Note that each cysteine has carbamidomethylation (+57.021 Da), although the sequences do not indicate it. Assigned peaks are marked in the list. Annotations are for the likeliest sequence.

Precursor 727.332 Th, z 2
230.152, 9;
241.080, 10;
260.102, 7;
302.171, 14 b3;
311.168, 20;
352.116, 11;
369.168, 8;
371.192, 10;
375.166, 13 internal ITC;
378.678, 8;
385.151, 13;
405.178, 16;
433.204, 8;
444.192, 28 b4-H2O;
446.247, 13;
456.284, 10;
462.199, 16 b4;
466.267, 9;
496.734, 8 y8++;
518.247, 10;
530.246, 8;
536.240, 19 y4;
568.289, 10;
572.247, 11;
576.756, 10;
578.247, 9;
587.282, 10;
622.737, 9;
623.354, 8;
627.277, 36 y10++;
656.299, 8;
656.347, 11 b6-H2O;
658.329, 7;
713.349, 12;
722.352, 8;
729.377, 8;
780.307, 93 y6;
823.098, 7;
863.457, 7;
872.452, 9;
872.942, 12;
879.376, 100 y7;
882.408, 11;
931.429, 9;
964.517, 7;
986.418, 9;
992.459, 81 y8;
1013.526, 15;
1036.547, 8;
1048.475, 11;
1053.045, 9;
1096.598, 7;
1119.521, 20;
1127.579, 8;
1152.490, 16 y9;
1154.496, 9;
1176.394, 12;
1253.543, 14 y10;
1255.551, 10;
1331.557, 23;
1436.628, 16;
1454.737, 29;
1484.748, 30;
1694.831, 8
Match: SITCLVDEEEMK (firm, 99%)
Modifications: only the fixed ones
Elemental formula: C59H100N14O24S2
Cleavages seen: 6 of 11
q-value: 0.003
From protein: Inter-alpha-trypsin inhibitor heavy chain H1 (ITIH1, P19827)
Species: Homo sapiens
Observed mass: 1452.649 Da
Peptide ends: one end was not made by the enzyme

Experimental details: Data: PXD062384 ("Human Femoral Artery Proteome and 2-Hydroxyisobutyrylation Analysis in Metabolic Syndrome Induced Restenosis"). Organism(s): Homo sapiens. Digest: trypsin. Note that the instrument was timsTOF Pro. Fragment m/z values are singly charged equivalents where a charge could be assigned, and as recorded otherwise.